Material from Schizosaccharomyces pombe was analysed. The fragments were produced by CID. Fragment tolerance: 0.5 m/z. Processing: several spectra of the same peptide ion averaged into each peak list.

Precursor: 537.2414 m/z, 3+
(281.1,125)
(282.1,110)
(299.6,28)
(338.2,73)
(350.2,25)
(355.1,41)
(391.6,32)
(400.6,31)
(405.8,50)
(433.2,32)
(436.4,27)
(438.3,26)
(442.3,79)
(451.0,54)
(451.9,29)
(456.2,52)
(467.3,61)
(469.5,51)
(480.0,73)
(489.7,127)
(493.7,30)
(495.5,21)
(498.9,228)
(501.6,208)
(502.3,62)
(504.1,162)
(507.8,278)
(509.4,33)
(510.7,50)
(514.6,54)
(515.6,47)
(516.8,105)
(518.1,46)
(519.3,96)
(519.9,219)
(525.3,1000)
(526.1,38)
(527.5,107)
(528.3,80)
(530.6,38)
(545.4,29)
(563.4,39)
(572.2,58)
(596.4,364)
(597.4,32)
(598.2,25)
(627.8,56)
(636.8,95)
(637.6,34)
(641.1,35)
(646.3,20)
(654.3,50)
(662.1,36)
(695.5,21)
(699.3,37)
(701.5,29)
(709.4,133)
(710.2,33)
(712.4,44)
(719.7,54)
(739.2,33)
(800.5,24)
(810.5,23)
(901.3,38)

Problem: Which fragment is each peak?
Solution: y2 +YR = 338.2 | y3 +E = 467.3 | y4 +E = 596.4 | y5 +L = 709.4 | y6 +T = 810.5 | y6 2+ = 405.8 | b6 = 699.3 | b6 2+ = 350.2 | b9 2+ +TTL = 507.8 | b11 2+ +EE = 636.8 | b9-H2O 2+ = 498.9 | y4 isotope = 597.4

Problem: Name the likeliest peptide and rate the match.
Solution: LHC[Carbamidomethyl]C[Carbamidomethyl]GATTLEEYR (confident)